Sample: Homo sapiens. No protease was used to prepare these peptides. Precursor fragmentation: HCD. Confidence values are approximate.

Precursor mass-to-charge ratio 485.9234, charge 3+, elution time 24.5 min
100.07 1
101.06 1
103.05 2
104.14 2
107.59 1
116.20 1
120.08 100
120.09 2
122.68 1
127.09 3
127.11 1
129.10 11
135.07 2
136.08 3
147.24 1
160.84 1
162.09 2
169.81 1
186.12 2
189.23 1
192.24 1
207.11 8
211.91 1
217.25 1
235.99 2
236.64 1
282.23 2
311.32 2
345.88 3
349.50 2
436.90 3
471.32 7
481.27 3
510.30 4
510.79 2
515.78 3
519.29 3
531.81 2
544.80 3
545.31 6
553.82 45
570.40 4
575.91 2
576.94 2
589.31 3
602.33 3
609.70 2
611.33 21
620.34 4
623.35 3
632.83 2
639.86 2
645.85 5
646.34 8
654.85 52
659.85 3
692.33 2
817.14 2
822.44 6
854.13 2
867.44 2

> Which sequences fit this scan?
FSDKRTTTTRVGS (secure, 99%)

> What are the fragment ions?
immonium F at 120.08; a2 at 207.11; y12³⁺ at 436.90; y5 at 519.29; y10-NH3²⁺ at 545.31; y10²⁺ at 553.82; y6-H2O at 602.33; y11²⁺ at 611.33; y6 at 620.34; y12-H2O²⁺ at 645.85; y12-NH3²⁺ at 646.34; y12²⁺ at 654.85; y8 at 822.44